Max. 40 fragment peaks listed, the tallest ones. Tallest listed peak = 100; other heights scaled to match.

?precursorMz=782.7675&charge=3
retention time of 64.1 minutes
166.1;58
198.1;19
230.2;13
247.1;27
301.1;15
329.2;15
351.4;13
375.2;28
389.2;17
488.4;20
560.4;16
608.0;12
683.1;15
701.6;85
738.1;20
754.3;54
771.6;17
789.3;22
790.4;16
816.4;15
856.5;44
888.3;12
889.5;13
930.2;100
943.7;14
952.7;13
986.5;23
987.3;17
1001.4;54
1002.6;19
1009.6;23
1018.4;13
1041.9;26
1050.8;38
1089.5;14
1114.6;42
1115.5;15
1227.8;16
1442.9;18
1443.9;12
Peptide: VM[+15.9949]QLFGLVNTLLANDPTSLRK
Confidence: 0.99
Formula: C104H176N28O31S
Theoretical neutral mass: 2345.2777 Da
Mass error: +1.3 ppm
Intensity explained: 60%
Neutral mass: 2345.281 Da
Order not fixed by the main ion series: V1-M2, G6-L7, A13-N14, P16-K21
Peak labels:
- 930.2: y17^2
- 701.6: y6
- 1001.4: y9
- 856.5: y16^2
- 1114.6: y10
- 1050.8: y19^2
- 375.2: b3
- 247.1: b2
- 986.5: y18^2
- 488.4: b4
- 1442.9: y13
- 771.6: y14^2
- 1227.8: y11
- 560.4: b10^2
- 1115.5: y10 13C
- 816.4: y7
- 351.4: y6^2
- 1018.4: b9
- 608.0: b11-H2O^2
- 1443.9: y13 13C

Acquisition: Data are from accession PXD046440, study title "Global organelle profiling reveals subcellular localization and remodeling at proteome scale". The study's record names Homo sapiens and Human coronavirus OC43. Native immunoprecipitation of endogenously tagged proteins from HEK293 cells, on-bead tryptic digestion; reverse-phase nanoLC (EasyNano 1200) coupled to Orbitrap Fusion Lumos. Sample details: strain: HEK293; material: cells. Enzyme: trypsin. Spectra were recorded on Orbitrap Fusion Lumos using HCD fragmentation. Fragment tolerance: 0.5 m/z.